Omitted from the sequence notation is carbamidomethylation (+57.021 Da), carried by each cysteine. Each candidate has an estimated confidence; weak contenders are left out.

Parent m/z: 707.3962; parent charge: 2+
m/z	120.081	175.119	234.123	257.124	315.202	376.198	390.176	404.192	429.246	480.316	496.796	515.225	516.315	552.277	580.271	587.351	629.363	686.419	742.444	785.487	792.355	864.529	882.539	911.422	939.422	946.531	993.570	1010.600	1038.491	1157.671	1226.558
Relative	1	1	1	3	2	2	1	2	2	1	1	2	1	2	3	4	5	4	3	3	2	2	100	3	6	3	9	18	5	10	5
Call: AANFQPVVALLDR 99%
Mass error: +0.2 ppm
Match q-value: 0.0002
Observed mass: 1412.778 Da
Peak assignments: 120.081 (imm(F)), 175.119 (y1), 257.124 (b3), 376.198 (a4), 390.176 (int(NFQ)), 404.192 (b4), 480.316 (int(PVVAL)), 496.796 (y9-H2O²⁺), 515.225 (b5-NH3), 516.315 (y4), 587.351 (y5), 686.419 (y6), 785.487 (y7), 864.529 (y8-H2O), 882.539 (y8), 1010.600 (y9), 1157.671 (y10)

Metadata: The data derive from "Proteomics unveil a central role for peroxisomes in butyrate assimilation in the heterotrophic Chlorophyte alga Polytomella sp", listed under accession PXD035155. The sample was prepared from Polytomella sp. SAG 198.80. Recorded for this sample: strain: SAG 198.80; material: cells; medium: HAP medium with acetate (1 gC/L); time: exponential growth phase. The protease here was trypsin. Instrument used: Q Exactive HF.